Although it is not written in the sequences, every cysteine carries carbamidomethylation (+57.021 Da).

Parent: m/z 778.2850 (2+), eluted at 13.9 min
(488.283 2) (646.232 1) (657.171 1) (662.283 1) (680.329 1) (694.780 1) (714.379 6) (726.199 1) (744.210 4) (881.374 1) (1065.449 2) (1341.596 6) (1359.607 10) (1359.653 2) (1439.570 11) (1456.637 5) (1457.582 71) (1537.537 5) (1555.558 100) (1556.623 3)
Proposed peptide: RMS[Phospho]ADMS[Phospho]EIEAR
Conf.: tentative, 60%
Competing matches: another sequence or form, tentative, 40%
Ions assigned: 488.28 y4+ | 1555.56 precursor+

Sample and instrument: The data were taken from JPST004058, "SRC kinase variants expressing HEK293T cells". Material from Homo sapiens was analysed. Conditions of this sample: strain: HEK293T; material: cell lysate; extract: TiO2 phosphopeptide enrichment. The protease used was trypsin.